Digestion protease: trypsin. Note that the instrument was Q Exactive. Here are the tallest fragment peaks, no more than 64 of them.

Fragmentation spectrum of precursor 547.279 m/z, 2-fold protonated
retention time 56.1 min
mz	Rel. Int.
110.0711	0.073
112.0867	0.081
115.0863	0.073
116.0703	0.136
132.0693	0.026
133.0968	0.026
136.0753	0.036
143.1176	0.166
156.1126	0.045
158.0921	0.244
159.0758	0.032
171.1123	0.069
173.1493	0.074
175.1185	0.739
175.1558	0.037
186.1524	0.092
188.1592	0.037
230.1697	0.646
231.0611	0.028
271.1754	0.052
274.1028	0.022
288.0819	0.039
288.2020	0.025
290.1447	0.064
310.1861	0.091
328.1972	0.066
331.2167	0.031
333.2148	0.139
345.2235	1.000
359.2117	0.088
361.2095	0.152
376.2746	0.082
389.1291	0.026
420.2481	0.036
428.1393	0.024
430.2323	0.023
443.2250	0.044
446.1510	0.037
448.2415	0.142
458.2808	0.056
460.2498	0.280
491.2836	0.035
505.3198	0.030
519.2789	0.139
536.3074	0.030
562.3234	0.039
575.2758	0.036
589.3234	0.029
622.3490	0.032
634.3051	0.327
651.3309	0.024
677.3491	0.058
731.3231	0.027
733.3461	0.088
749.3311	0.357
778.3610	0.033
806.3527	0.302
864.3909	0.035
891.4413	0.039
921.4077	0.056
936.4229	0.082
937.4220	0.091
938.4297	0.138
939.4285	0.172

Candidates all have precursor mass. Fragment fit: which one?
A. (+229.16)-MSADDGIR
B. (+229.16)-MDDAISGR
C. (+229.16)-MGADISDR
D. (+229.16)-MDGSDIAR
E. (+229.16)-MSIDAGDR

The answer is A. Matched b and y ion counts: 12 for A, 3 for B, 4 for C, 3 for D and 5 for E.

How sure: 99%
Annotation: 345.22 y3 | 175.12 y1 | 230.17 intact tag | 749.33 b5 | 634.31 b4 | 806.35 b6 | 460.25 y4 | 158.09 y1-17 | 143.12 internal GI-28 | 361.21 b1 | 448.24 b2 | 519.28 b3 | 333.21 a1 | 733.35 y7 | 112.09 imm(R-17) | 171.11 internal GI | 328.20 y3-17 | 271.18 y2-17 | 443.23 y4-17 | 288.08 internal DDG | 575.28 y5 | 420.25 a2 | 491.28 a3 | 778.36 a6 | 159.08 internal SA | 231.06 internal DD | 731.32 b5-18 | 389.13 internal SADD | 288.20 y2 | 430.23 b2-18 | 274.10 internal SAD